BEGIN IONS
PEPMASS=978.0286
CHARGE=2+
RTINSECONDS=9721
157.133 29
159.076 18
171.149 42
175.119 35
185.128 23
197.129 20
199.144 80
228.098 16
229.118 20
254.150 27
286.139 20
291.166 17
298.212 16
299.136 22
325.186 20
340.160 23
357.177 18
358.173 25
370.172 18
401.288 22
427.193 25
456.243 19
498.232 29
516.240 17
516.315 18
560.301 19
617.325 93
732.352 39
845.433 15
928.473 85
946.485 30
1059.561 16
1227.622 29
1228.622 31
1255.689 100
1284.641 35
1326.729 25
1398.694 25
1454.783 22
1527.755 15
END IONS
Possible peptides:
- AISASAGAAPVITIDGPTASGK 99%
Formula: C84H143N23O30 | Precursor mass error: +2.8 ppm | Explained intensity: 55% | Bonds covered: 11 of 21 | Species: Bordetella bronchiseptica
Assigned peaks: a2 157.133, int SA 159.076, b2 185.128, int PV 197.129, int ID 229.118, b3-H2O 254.150, int IDG 286.139, y3 291.166, b4-H2O 325.186, int PTAS 357.177, y6 560.301, y7 617.325, y8 732.352, y9 845.433, y10-H2O 928.473, y10 946.485, y11 1059.561, y13 1255.689, y14 1326.729, y16 1454.783
Probable co-eluting peptide: VVVEGANGPTTPEADDILR [z=2] - y1 175.119, b2 199.144, b3 298.212, y3 401.288, y4 516.315, y11 1227.622, y12 1284.641, y13 1398.694

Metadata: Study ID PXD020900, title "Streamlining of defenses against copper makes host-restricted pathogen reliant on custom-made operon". Sampled organism(s): Bordetella bronchiseptica. Sample conditions: material: cells; medium: Stainer-Scholte medium. The proteins underwent trypsin digestion. The mass spectrometer used for acquisition was Q Exactive.